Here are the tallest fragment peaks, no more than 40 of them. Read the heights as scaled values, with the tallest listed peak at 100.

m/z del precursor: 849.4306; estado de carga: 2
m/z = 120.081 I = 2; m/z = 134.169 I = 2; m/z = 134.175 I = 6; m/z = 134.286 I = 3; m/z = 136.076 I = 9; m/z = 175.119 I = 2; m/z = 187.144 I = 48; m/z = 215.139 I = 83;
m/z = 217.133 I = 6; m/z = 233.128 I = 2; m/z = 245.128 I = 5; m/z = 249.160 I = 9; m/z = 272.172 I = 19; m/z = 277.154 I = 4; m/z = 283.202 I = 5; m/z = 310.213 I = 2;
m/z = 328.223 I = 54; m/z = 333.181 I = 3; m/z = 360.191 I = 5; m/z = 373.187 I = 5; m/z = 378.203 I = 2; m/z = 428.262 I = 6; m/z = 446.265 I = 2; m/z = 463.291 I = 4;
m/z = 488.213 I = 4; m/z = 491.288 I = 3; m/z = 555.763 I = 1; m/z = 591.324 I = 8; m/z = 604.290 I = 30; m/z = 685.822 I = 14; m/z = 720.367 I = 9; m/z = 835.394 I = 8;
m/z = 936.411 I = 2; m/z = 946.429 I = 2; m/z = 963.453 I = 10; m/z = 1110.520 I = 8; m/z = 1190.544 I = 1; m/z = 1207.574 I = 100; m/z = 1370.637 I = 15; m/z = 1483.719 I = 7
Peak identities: 175.119 y1 +R, 272.172 y2 +P, 428.262 y4 +GV, 591.324 y5 +Y, 720.367 y6 +E, 835.394 y7 +D, 963.453 y8 +Q, 1110.520 y9 +F, 555.763 y9 2+, 1207.574 y10 +P, 604.290 y10 2+, 1370.637 y11 +Y, 685.822 y11 2+, 1483.719 y12 +L, 215.139 b2 +TI, 328.223 b3 +L, 491.288 b4 +Y, 946.429 y8-NH3, 1190.544 y10-NH3, 310.213 b3-H2O, 187.144 a2, 463.291 a4, 217.133 internal-PF-CO, 245.128 internal-PF, 249.160 internal-LY-CO, 277.154 internal-LY, 373.187 internal-PFQ, 488.213 internal-PFQD, 120.081 Imm-F, 136.076 Imm-Y
Putative IDs:
1. TILYPFQDEYGVPR: 0.99
PTMs: none | Elemental formula: C80H116N18O23 | Cleavages seen: 11 of 13 | Protein match: Tyrosinase copper-binding domain-containing protein (PLOB_00027709, A0ABN8NRX3) | Residues: 386-399 | Precursor neutral mass: 1696.847 Da | Stretches of unproven order: T1-I2, G11-V12

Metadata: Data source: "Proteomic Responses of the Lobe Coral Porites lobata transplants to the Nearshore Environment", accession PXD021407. The sample was sourced from Porites lobata. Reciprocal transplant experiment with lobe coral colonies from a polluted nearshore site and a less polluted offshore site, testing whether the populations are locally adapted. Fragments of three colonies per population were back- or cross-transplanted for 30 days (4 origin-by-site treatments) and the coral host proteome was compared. Conditions of this sample: material: coral fragment; extract: host S9 post-mitochondrial protein fraction, tryptic digest. Peptides were generated by digestion with trypsin. Instrument used: Q Exactive. Fragmentation used: HCD.